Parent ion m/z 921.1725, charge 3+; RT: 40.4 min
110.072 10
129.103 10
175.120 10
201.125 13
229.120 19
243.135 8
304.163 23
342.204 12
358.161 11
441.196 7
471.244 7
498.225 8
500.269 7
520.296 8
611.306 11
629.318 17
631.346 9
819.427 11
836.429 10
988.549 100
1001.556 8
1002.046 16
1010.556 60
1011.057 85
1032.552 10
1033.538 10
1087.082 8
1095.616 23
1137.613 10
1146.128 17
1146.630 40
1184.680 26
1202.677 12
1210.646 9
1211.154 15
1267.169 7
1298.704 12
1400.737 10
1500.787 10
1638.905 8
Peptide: IDLETGLPLTAHTTNPVPFILVDER (confident, 99%)
Mods: none
Molecular formula: C125H201N31O39
Monoisotopic mass: 2760.4698 Da
Explained intensity: 86%
Stretches of unproven order: I1-D2, P8-A11, P16-V17, P18-I20, L21-D23
Annotated peaks:
988.55 → y8
1011.06 → y18^2+ 13C
1010.56 → y18^2+
1146.63 → y21^2+ 13C
1184.68 → y10
1095.62 → y20^2+
304.16 → y2
229.12 → b2
1146.13 → y21^2+
629.32 → b6
1002.05 → y18-17^2+
1211.15 → y22^2+ 13C
201.13 → a2
1298.70 → y11
342.20 → b3
358.16 → int(DLE)
819.43 → y14^2+
611.31 → b6-18
175.12 → y1
1500.79 → y13
110.07 → Imm-H
1137.61 → y21-17^2+
631.35 → y5
1210.65 → y22^2+
1087.08 → y20-17^2+
1001.56 → y18-18^2+
243.14 → int(LE)
1267.17 → y23^2+
471.24 → b4

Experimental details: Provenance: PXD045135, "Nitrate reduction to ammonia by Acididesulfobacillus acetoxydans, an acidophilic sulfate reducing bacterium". The sample under study is from Acididesulfobacillus acetoxydans. Sample details: strain: DSM 29876; material: cells; medium: anoxic basal medium with glycerol and yeast extract; time: mid-exponential phase; treatment: nitrate as electron acceptor (20 mM nitrate). The proteins had been digested by trypsin. Acquisition details: instrument Orbitrap Exploris 480, fragmentation HCD.